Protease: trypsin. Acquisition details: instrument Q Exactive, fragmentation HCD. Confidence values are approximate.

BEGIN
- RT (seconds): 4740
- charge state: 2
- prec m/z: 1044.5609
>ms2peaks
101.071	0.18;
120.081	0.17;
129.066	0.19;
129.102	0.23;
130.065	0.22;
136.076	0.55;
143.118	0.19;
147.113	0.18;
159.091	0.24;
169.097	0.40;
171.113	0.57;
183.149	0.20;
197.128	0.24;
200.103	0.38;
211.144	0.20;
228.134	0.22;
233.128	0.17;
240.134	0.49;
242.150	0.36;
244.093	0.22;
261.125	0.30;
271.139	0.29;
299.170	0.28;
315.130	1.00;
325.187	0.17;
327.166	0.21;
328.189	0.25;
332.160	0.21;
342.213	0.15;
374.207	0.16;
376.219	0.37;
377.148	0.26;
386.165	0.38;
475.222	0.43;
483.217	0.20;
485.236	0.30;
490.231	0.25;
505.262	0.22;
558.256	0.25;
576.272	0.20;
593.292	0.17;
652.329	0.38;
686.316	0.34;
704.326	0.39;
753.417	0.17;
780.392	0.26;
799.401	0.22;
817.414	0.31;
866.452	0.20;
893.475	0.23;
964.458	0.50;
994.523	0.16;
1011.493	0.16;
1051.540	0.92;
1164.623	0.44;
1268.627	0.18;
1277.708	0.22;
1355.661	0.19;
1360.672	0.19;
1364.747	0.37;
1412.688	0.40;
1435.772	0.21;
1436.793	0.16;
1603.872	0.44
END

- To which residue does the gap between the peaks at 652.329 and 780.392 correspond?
  The peaks are 128.063 apart, matching glutamine (Q) with residue mass 128.059.

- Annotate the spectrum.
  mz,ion
101.07,imm. Q
120.08,imm. F
129.10,y1-H2O
143.12,a2
147.11,y1
171.11,b2
200.10,internal AAG
240.13,internal PAA
242.15,b3
244.09,internal GAD
271.14,internal AAGA
299.17,b4
315.13,internal AGAD
327.17,internal PAAS
376.22,y3
485.24,b6
505.26,y4
652.33,y5
780.39,y6
893.48,y7
994.52,y8
1051.54,y9
1164.62,y10
1277.71,y11
1364.75,y12
1435.77,y13
1603.87,y15

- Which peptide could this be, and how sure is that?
  VAAGADPAASLLGTLQFETQK, good, 90%

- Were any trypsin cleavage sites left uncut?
  No missed cleavages.

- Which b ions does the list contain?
  b2, b3, b4 and b6.

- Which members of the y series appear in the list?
  y1, y3, y4, y5, y6, y7, y8, y9, y10, y11, y12, y13 and y15.